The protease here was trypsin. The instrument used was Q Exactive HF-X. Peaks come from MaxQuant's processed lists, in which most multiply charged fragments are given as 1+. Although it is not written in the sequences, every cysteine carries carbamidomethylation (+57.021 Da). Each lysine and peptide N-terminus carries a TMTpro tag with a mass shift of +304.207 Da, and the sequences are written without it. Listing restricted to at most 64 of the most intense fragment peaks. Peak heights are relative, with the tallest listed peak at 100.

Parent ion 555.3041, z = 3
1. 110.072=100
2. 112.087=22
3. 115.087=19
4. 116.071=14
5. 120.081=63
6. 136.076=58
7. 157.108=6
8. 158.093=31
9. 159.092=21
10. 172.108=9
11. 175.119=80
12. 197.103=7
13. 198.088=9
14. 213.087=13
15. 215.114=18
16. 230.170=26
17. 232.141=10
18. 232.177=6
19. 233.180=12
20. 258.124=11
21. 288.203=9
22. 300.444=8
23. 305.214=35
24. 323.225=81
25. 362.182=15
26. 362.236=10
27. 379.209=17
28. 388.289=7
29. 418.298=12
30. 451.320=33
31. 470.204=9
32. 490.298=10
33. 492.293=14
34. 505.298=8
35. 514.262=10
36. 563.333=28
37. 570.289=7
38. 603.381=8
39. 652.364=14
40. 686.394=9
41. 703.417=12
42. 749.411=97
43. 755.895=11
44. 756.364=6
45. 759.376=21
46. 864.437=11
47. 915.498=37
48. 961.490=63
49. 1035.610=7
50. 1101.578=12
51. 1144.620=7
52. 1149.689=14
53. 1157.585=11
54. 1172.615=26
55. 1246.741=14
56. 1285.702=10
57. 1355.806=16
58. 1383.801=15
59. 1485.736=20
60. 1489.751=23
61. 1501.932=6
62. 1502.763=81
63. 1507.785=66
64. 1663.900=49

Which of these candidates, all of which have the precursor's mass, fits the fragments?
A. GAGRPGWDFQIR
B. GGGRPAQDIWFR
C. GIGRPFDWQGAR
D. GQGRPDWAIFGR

Option D.

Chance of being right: 0.99
Fragment matches: 175.119 y1, 232.141 y2, 379.209 y3, 492.293 y4, 563.333 y5, 749.411 y6, 864.437 y7, 961.490 y8, 362.236 b1, 490.298 b2, 703.417 b4, 915.498 b6, 1101.578 b7, 1172.615 b8, 1285.702 b9, 157.108 y1-H2O, 158.093 y1-NH3, 215.114 y2-NH3, 362.182 y3-NH3, 1157.585 y10-NH3, 686.394 b4-NH3, 1144.620 a8, 1663.900 prec, 470.204 int PDWA, 112.087 Imm-R-NH3, 120.081 Imm-F, 159.092 Imm-W, 305.214 whole tag